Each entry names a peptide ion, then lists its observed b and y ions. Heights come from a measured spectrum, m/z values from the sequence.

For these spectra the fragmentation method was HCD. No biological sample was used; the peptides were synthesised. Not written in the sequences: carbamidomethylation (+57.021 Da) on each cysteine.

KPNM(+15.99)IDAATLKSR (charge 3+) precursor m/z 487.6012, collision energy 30
-----
175.119|130 y1;
195.627|43 y3 2+;
226.155|130 b2;
244.120|43 b4 2+;
252.169|217 y4 2+;
262.151|319 y2;
302.692|492 y5 2+;
338.211|232 y6 2+;
340.198|29 b3;
358.176|217 b6 2+;
373.730|536 y7 2+;
390.246|999 y3;
393.694|130 b7 2+;
429.213|29 b8 2+;
431.243|87 y8 2+;
479.737|72 b9 2+;
487.785|203 y9 2+;
503.330|782 y4;
561.303|58 y10 2+;
600.317|72 b5;
604.378|840 y5;
618.324|159 y11 2+;
666.851|391 y12 2+;
675.415|246 y6;
715.344|304 b6;
746.452|174 y7;
786.381|319 b7;
857.419|174 b8;
861.479|159 y8;
958.466|101 b9;
974.563|58 y9;
1071.550|14 b10;
1121.598|14 y10
-----

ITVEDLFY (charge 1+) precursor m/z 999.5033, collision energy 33
-----
215.139|320 b2;
329.150|220 y2;
443.250|310 b4;
558.277|999 b5;
671.361|200 b6;
818.429|90 b7
-----

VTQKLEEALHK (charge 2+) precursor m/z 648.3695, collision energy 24
-----
147.113|387 y1;
201.123|161 b2;
284.172|644 y2;
397.256|97 y3;
457.277|129 b4;
468.293|322 y4;
484.282|97 y8 2+;
548.311|580 y9 2+;
570.361|258 b5;
575.317|709 b10 2+;
597.336|322 y5;
598.835|967 y10 2+;
726.378|709 y6;
828.446|97 b7;
839.462|999 y7;
967.557|644 y8;
1012.567|451 b9;
1095.616|129 y9
-----

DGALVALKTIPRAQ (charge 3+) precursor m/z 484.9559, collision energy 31
-----
173.056|849 b2;
244.093|619 b3;
357.177|160 b4;
407.251|180 y7 2+;
463.793|180 y8 2+;
499.311|739 y9 2+;
548.846|999 y10 2+;
584.352|629 y5;
605.388|849 y11 2+;
640.906|440 y12 2+;
669.417|210 y13 2+;
685.399|769 y6;
768.461|40 b8;
813.494|410 y7;
926.578|150 y8;
997.615|140 y9
-----